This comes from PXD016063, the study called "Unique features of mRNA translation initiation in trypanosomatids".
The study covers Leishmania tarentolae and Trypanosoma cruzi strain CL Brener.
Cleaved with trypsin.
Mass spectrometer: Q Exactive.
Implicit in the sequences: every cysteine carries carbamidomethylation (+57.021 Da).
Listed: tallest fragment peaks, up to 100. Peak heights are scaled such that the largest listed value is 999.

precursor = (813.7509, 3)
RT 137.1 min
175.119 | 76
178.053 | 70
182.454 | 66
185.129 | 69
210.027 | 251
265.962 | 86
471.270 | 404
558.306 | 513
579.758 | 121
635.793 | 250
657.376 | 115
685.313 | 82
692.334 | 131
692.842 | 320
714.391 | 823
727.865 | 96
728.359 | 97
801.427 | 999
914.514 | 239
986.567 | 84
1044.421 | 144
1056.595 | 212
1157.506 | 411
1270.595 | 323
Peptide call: ATGENPSEEELILAALSGVSPAQR
P(correct): 90%
Elemental formula: C103H171N29O39
Precursor error: +0.8 ppm
Precursor neutral mass: 2438.231 Da
Stretches of unproven order: A1-E10, P21-Q23
Ion assignments: [(175.119, "y1"), (185.129, "int(LA)"), (471.270, "y4"), (558.306, "y5"), (657.376, "y6"), (685.313, "int(PSEEEL)"), (714.391, "y7"), (801.427, "y8"), (914.514, "y9"), (1044.421, "b10"), (1056.595, "y11"), (1157.506, "b11"), (1270.595, "b12")]